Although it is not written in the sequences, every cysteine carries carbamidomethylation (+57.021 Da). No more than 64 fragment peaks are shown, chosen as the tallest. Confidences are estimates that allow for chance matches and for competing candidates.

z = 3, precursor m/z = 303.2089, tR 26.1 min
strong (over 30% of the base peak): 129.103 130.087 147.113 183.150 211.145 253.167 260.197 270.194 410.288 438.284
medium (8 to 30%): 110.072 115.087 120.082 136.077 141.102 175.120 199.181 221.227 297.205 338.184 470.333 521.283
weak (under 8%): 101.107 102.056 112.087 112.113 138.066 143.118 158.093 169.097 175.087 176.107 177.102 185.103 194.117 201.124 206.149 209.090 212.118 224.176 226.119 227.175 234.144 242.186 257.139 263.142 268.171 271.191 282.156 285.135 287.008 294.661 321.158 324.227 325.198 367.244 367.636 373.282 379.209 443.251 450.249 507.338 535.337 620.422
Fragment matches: 410.288 -> a4, 253.167 -> b2-NH3, 438.284 -> b4, 147.113 -> y1, 129.103 -> y1-H2O, 130.087 -> y1-NH3, 183.150 -> internal PI-CO, 260.197 -> y2, 270.194 -> b2, 211.145 -> internal PI, 199.181 -> internal II-CO, 470.333 -> y4, 175.120 -> b3-H2O++, 141.102 -> internal PA-CO, 297.205 -> precursor-H2O+++, 325.198 -> internal RPA, 242.186 -> y2-H2O, 373.282 -> y3, 507.338 -> a5, 271.191 -> y5++, 367.244 -> b3, 112.087 -> R-NH3 immonium, 169.097 -> internal PA, 535.337 -> b5, 268.171 -> b5++, 324.227 -> internal PII, 227.175 -> internal II, 101.107 -> K immonium
Plausible peptides:
#1 IRPAPIIK (99%)
Modifications: none
Error: +3.7 ppm
Bond coverage: 6 of 7
Protein match: 2-amino-4-hydroxy-6-hydroxymethyldihydropteridine pyrophosphokinase (folK, A0A0B7H164)
Location: 83-90
Stretches of unproven order: I1-R2

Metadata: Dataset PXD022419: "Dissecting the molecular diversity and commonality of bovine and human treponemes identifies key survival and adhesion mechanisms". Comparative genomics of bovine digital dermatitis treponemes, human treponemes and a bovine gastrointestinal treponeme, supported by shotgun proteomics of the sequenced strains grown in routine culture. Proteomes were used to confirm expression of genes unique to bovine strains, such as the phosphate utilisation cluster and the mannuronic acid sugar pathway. The sample: material: cell pellet. Peptides were produced with trypsin as the protease. Instrument | Q Exactive.